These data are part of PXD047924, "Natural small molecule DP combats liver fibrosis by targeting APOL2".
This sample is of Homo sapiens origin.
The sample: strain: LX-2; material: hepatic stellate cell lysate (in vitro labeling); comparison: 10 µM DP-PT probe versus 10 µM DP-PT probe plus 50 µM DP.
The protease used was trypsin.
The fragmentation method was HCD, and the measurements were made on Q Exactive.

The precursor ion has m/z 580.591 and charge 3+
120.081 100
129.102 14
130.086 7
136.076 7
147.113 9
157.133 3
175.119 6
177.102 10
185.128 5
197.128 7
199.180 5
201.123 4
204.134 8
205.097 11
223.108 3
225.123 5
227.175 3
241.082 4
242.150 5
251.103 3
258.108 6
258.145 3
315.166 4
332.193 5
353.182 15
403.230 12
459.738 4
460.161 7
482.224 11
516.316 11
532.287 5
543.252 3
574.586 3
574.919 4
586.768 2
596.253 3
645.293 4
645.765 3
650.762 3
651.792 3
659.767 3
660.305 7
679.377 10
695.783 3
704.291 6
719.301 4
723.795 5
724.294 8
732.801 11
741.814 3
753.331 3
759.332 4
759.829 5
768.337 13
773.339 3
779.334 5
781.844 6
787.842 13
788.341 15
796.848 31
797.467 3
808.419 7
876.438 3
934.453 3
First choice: FGSEFSPELQASFQK and a calcium ion in place of two protons (+37.947 Da), position not fixed by the fragments
Assignment confidence: tentative
Measured neutral mass: 1738.751 Da
Annotated peaks: 147.113 is y1 | 543.252 is y9(2+) | 586.768 is y10(2+) | 660.305 is y11(2+) | 768.337 is y13(2+) | 796.848 is y14(2+) | 205.097 is b2 | 129.102 is y1-H2O | 130.086 is y1-NH3 | 258.145 is y2-NH3 | 651.792 is y11-NH3(2+) | 759.332 is y13-H2O(2+) | 759.829 is y13-NH3(2+) | 787.842 is y14-H2O(2+) | 788.341 is y14-NH3(2+) | 177.102 is a2 | 574.586 is precursor-H2O(3+) | 574.919 is precursor-NH3(3+) | 242.150 is internal-LQ | 120.081 is immonium F